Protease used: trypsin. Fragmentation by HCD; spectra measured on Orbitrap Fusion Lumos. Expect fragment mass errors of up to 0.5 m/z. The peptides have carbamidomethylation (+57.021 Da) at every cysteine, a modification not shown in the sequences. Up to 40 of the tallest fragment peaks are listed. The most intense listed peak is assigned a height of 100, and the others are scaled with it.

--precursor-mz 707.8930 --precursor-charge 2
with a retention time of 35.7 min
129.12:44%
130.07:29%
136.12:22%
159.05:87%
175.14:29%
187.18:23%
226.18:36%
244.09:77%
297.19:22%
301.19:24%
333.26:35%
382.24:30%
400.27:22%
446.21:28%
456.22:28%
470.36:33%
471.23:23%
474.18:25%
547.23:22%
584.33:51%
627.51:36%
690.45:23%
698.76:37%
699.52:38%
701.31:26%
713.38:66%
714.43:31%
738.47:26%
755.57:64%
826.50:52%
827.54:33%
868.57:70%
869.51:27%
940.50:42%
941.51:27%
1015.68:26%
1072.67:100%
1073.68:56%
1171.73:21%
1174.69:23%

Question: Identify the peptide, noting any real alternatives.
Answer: ENVGFIQLNRPK - almost certain

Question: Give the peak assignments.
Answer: 627.51 (y5) | 755.57 (y6 +Q) | 868.57 (y7 +I) | 1015.68 (y8 +F) | 1072.67 (y9 +G) | 547.23 (b5) | 129.12 (y1-H2O) | 738.47 (y6-NH3) | 226.18 (y2-H2O or b2-H2O) | 244.09 (b2 or y2) | 382.24 (b4-H2O or y3-H2O) | 400.27 (y3 or b4) | 1171.73 (y10 or b10) | 698.76 (p-H2O(2+)) | 869.51 (y7+i) | 1073.68 (y9+i)

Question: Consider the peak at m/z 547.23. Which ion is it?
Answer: m/z 547.23 is labelled b5, which refers to the first 5 residues (ENVGF), charge 1+.

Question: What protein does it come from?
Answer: Enoyl-CoA hydratase, mitochondrial (A0A913Y3E0), residues 49 to 60.